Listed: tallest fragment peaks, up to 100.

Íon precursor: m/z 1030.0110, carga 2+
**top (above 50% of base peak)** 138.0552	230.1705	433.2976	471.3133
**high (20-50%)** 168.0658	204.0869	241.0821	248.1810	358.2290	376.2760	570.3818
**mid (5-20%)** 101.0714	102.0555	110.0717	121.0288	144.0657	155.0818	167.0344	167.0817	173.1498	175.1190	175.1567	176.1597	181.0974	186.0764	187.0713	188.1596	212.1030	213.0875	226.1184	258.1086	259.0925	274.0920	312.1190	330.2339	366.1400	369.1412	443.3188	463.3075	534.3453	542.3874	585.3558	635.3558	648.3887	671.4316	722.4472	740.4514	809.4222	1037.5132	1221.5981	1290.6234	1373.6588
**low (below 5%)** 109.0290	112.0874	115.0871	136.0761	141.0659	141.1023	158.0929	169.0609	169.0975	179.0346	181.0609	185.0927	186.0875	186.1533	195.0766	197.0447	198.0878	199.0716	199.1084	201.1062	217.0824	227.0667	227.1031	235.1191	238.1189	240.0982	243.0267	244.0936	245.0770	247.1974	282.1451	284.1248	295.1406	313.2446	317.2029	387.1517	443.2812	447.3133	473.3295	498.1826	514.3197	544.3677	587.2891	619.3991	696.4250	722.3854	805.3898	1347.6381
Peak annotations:
m/z 376.2760: y1 +K[TMT6plex]
m/z 433.2976: y2 +G
m/z 635.3558: y4 +SD
m/z 722.3854: y5 +S
m/z 809.4222: y6 +S
m/z 1037.5132: y8 +PM
m/z 1221.5981: y10 +PS
m/z 358.2290: b1 +[TMT6plex]-Q
m/z 471.3133: b2 +L
m/z 570.3818: b3 +V
m/z 671.4316: b4 +T
m/z 1290.6234: y11-H3PO4
m/z 740.4514: b5-H3PO4
m/z 330.2339: a1
m/z 443.3188: a2
m/z 542.3874: a3
m/z 282.1451: int(PSP)
m/z 101.0714: imm Q
m/z 230.1705: cleaved tag
Peptide call: [TMT6plex]-QLVTS[Phospho]PSPMSSSDGK[TMT6plex]
Chance of being right: 98%
Modifications: a TMT 6/10/11-plex tag on the N-terminus, phosphorylation on S5 and a TMT 6/10/11-plex tag on K15; Chemical formula: C78[13C]8H146N19[15N]2O32PS; Theoretical neutral mass: 2058.0110 Da; Precursor mass error: -1.7 ppm; Explained intensity: 42%; Organism: Homo sapiens; Precursor neutral mass: 2058.007 Da

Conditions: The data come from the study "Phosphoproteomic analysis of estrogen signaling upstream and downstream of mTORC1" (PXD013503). The sample under study is from Homo sapiens. Sample conditions: strain: MCF-7; material: cells; mixed conditions: estrogen; estrogen plus rapamycin. Instrument: Q Exactive.